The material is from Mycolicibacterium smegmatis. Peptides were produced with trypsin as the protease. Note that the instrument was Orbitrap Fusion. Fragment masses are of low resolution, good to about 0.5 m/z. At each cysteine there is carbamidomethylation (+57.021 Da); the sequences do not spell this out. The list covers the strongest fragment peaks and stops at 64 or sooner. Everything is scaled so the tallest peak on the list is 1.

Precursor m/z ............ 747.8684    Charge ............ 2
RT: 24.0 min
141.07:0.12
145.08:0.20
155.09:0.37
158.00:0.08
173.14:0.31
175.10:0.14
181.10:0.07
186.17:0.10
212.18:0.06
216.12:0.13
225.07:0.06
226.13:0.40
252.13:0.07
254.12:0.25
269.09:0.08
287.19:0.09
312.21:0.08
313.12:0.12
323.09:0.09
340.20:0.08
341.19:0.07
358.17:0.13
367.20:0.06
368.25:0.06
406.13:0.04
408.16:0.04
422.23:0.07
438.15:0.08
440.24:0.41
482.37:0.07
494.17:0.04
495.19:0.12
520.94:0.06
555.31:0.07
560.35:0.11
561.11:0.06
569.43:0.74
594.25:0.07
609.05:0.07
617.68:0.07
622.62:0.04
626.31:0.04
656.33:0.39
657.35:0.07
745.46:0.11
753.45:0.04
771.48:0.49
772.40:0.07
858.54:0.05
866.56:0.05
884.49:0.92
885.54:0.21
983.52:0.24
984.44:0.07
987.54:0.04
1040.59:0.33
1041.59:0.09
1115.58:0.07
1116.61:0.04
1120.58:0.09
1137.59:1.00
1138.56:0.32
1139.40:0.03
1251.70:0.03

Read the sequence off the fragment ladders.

The precursor ion at m/z 747.8684 carries charge 2+, so its neutral mass is 1493.722 Da.

Start at 19.018 (water plus a proton) and follow the y series from the C-terminus:
y1 175.10: +156.08 = R
y2 312.21: +137.11 = H
y3 440.24: +128.03 = K/Q
y4 555.31: +115.07 = D
y5 656.33: +101.02 = T
y6 771.48: +115.15 = D
y7 884.49: +113.01 = L/I
y8 983.52: +99.03 = V
y9 1040.59: +57.07 = G
y10 1137.59: +97.00 = P
y11 1251.70: +114.11 = N
What is left from the last y ion to MH+: 243.03 = perhaps D + K/Q, or E + N, or G + W, or R + S (order unknown)

Beginning at a proton (1.007), read the b ions from the N-terminus:
b2 173.14: +172.13 = perhaps A + T, or D + G (order unknown)
b4 358.17: +185.03 = perhaps A + N, or G + K/Q (order unknown)

From b 173.14, y 1251.70 and the neutral mass: 70.90 = A

Sequence with mass gaps: <172.13>ANPGVLDTD(K/Q)HR. Each L may be isoleucine.

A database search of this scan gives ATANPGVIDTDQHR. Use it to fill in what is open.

AT weighs 172.085, for the gap of 172.13.
Calculated mass 1493.722 Da; observed 1493.722 Da.

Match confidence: 99%
Marked peaks: a2 145.08, b2-H2O 155.09, b2 173.14, y1 175.10, a3 216.12, b3-H2O 226.13, y2 312.21, b4-H2O 340.20, b4 358.17, y3-H2O 422.23, b5-NH3 438.15, y3 440.24, b6-H2O 494.17, b6-NH3 495.19, y9 2+ 520.94, y4 555.31, y10-H2O 2+ 560.35, y10 2+ 569.43, b7-NH3 594.25, y11 2+ 626.31, y5 656.33, y5 isotope 657.35, y6-H2O 753.45, y6 771.48, y6 isotope 772.40, y7-H2O 866.56, y7 884.49, y7 isotope 885.54, y8 983.52, y8 isotope 984.44, y9 1040.59, y9 isotope 1041.59, y10-NH3 1120.58, y10 1137.59, y10 isotope 1138.56, y11 1251.70